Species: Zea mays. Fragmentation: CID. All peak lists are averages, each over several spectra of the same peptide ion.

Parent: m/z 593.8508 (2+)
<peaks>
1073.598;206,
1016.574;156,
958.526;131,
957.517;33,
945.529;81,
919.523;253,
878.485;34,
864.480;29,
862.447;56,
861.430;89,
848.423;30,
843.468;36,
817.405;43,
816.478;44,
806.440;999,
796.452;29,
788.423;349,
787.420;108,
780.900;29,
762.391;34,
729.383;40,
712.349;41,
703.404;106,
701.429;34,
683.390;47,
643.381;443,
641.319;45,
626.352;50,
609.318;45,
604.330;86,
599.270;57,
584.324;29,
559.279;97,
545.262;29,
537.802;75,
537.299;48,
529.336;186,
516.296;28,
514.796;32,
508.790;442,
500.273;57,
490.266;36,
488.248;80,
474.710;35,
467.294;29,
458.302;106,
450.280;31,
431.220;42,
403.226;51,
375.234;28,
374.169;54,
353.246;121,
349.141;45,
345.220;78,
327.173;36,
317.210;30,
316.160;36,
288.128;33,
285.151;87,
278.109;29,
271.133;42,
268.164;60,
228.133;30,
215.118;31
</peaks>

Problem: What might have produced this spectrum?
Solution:
#1 IGPIYNAILGR (prob. 99%)

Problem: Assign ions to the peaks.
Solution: 345.220 (y3); 458.302 (y4); 529.336 (y5); 643.381 (y6); 806.440 (y7); 919.523 (y8); 1016.574 (y9); 508.790 (y9 2+); 1073.598 (y10); 537.299 (y10 2+); 268.164 (b3); 729.383 (b7); 626.352 (y6-NH3); 500.273 (y9-NH3 2+); 641.319 (b6-NH3); 712.349 (b7-NH3); 278.109 (int. YN); 349.141 (int. YNA); 431.220 (int. GPIY); 488.248 (int. PIYN); 559.279 (int. PIYNA)